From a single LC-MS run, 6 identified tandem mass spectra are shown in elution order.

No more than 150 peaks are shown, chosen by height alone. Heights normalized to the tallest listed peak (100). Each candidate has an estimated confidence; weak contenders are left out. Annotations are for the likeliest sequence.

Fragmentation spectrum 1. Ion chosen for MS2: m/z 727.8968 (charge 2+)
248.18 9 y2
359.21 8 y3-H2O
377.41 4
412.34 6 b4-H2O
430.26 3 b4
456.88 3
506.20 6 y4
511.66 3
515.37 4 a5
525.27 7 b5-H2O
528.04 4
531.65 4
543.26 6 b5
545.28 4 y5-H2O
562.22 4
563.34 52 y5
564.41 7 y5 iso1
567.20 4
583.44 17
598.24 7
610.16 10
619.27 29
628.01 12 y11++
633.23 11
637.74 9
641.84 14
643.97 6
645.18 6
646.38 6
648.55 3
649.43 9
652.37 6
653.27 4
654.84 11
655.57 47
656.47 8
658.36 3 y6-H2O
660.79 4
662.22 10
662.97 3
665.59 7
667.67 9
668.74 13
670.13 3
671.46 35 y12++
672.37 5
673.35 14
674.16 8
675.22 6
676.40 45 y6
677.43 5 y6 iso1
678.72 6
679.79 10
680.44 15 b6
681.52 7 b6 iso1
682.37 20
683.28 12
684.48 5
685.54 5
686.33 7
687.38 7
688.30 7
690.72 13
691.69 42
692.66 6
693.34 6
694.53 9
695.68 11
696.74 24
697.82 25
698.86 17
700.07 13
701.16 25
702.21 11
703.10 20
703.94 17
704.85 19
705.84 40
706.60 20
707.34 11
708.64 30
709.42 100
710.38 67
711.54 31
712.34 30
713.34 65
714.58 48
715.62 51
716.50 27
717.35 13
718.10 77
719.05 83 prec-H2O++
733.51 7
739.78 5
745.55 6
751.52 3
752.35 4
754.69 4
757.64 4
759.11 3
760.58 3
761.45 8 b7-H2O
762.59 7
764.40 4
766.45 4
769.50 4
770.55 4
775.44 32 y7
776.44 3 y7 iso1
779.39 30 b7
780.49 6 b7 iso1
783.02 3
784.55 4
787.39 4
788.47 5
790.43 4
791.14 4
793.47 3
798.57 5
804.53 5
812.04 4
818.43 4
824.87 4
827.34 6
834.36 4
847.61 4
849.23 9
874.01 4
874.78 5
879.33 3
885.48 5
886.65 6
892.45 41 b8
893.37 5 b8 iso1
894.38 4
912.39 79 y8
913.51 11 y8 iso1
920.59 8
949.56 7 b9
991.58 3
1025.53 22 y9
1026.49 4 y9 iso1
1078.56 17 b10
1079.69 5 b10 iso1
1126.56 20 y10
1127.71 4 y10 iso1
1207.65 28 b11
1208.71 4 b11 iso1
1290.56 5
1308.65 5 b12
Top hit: ISQTLHVIGEETK, confident, 99%

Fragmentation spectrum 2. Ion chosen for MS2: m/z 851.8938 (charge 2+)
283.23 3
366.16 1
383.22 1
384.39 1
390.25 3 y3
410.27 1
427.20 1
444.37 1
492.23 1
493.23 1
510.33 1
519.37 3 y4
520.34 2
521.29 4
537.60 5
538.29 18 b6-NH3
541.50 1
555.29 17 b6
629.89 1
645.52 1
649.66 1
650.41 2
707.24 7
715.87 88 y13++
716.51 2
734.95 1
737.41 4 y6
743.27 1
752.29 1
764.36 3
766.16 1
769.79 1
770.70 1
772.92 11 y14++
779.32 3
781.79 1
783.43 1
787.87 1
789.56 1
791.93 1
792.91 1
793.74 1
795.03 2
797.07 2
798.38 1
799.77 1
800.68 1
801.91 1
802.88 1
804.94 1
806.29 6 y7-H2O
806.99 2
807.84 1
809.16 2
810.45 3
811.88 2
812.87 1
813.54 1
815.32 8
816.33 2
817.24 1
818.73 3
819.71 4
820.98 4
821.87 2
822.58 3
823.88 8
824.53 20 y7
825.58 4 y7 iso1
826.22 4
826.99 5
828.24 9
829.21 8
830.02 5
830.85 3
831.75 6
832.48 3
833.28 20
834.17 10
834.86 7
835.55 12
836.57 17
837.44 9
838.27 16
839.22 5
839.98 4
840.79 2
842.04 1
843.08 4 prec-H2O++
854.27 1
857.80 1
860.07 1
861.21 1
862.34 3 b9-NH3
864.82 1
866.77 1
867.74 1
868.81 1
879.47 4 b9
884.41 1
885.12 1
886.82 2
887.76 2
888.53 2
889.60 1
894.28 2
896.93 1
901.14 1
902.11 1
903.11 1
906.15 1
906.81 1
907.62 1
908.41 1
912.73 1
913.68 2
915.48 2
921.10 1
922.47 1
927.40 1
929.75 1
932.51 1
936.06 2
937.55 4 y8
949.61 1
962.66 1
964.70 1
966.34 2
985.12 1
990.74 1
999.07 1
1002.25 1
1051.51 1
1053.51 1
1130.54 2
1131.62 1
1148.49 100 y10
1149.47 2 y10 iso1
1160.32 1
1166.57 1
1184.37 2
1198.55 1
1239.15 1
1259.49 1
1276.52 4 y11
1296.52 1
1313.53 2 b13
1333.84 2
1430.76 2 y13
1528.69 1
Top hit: TGNPGQPNISSMESQR, confident, 99%

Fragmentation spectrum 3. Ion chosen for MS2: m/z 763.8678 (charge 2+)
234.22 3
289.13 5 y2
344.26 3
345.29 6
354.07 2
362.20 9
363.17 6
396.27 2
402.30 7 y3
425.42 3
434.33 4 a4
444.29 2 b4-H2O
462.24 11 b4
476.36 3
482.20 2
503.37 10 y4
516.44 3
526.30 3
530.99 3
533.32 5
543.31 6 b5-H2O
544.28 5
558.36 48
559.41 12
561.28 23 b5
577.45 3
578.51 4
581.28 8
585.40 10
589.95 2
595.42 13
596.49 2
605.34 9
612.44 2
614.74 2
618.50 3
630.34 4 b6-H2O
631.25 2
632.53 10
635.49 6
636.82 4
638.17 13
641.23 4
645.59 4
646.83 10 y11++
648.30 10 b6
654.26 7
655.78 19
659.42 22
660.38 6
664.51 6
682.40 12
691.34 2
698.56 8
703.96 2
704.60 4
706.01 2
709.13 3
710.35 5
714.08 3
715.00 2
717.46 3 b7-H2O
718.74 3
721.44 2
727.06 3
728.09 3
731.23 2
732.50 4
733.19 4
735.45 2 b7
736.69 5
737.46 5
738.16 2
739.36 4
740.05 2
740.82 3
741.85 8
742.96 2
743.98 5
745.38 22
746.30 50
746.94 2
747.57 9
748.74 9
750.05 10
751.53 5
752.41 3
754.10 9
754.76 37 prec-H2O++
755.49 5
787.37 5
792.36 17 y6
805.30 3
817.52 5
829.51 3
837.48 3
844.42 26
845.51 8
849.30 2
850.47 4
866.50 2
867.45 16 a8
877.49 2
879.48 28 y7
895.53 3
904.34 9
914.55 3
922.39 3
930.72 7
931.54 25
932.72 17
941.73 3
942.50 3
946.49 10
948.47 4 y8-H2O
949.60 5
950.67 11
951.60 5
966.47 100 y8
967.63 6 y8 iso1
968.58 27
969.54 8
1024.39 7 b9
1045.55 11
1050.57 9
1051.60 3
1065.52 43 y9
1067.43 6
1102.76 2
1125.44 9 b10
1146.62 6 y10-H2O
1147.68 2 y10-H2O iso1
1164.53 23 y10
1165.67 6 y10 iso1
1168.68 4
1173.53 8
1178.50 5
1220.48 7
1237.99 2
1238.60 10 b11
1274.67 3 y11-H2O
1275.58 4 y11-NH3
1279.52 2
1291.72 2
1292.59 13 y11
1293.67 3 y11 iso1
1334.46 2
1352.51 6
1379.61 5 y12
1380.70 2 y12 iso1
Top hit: FSQVVSSC[Carbamidomethyl]ETLNR, confident, 99%

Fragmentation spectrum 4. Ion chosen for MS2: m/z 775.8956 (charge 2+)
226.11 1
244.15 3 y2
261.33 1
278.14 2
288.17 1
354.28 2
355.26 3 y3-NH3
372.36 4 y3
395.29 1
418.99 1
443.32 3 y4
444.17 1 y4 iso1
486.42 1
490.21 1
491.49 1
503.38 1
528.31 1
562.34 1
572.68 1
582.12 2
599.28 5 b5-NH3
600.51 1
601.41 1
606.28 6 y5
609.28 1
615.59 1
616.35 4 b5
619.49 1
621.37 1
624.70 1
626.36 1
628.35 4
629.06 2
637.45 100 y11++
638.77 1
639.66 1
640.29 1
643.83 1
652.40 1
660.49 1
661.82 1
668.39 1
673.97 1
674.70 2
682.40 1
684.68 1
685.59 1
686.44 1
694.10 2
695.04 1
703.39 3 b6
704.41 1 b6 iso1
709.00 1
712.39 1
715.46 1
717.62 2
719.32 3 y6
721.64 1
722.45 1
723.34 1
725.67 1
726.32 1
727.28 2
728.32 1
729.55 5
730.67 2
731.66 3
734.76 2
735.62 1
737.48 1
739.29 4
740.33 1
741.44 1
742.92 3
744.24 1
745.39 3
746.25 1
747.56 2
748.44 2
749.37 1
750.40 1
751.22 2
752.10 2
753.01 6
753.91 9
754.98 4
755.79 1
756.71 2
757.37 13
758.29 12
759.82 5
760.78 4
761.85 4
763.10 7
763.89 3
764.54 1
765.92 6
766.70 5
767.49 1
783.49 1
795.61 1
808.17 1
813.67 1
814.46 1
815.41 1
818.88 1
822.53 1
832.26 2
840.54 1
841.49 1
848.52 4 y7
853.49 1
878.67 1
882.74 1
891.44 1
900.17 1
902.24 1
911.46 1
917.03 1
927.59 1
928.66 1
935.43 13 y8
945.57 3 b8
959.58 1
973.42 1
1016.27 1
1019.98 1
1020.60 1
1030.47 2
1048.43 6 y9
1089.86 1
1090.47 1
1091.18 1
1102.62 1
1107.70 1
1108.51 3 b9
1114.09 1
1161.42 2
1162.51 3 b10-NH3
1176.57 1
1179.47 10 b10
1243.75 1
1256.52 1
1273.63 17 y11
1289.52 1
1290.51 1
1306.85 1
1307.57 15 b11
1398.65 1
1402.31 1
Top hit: YNPQLSELYAQPK, confident, 99%

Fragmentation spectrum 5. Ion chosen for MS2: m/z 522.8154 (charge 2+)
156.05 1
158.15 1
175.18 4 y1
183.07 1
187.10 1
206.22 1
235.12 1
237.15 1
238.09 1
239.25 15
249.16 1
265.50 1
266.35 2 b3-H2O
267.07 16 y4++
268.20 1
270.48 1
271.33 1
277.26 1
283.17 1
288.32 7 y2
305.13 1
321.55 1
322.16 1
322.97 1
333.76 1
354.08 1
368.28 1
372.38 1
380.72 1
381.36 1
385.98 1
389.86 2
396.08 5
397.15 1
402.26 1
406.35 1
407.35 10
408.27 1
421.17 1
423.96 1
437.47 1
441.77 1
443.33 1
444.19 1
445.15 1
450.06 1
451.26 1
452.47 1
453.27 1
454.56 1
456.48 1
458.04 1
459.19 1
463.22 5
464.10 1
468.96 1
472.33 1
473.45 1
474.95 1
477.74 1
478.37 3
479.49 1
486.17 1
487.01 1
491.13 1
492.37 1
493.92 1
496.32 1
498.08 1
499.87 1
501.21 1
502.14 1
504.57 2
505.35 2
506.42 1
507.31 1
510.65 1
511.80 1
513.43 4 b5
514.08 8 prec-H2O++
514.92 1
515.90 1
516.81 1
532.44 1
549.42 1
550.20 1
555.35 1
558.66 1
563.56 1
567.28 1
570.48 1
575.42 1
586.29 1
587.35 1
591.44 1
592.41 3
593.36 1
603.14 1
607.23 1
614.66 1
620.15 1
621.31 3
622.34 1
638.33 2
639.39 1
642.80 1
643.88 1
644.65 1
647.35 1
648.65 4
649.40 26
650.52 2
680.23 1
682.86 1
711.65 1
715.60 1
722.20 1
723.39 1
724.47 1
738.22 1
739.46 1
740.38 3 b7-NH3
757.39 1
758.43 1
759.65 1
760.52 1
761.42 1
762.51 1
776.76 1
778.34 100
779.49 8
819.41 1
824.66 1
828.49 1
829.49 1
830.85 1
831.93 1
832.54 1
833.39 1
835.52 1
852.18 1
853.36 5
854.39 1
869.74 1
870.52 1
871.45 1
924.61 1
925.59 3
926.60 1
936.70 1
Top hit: VSPTKMIIR, fairly confident, 90%

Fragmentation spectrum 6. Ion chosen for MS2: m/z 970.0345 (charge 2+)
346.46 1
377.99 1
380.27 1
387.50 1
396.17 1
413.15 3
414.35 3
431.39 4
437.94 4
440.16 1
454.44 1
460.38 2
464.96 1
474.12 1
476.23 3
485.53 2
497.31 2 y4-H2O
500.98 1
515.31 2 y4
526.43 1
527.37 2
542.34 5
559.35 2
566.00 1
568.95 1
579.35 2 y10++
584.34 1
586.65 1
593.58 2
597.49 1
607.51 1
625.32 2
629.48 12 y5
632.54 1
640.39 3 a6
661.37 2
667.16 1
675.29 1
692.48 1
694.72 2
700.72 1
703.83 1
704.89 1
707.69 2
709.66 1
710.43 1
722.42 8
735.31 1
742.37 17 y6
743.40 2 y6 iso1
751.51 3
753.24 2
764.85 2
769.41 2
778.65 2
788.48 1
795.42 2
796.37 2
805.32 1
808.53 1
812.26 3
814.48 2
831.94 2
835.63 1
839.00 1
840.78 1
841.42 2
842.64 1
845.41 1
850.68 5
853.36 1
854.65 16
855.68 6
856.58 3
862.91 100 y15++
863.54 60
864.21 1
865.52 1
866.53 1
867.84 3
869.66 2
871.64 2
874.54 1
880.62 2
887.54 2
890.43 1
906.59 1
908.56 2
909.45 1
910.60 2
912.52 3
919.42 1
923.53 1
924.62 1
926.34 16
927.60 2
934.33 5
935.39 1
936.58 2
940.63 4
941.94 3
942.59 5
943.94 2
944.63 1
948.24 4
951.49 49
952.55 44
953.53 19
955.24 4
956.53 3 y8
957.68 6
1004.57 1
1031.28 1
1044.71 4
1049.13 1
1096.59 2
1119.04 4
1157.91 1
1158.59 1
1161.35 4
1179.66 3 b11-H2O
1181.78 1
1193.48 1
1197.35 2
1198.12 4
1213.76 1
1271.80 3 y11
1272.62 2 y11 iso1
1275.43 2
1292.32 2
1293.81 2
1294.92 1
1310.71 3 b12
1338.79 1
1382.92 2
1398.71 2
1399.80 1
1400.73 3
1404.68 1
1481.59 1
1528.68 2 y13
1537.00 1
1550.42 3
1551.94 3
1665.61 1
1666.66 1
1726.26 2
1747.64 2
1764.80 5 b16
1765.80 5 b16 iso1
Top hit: TIPVEQNNSTIINQLVR, confident, 99%

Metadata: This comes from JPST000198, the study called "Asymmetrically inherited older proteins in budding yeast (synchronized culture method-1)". Species: Saccharomyces cerevisiae. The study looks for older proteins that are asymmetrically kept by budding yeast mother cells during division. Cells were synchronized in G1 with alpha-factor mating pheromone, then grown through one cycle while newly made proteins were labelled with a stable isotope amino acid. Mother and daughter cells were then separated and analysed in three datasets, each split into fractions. Conditions of this sample: material: daughter cells; treatment: alpha-factor synchronization; time: one cell cycle after G1 release; fraction: fraction 10. Protein digestion was performed with trypsin. The measurements were made on LTQ Orbitrap. The fragment scans are low resolution (about ±0.5 m/z).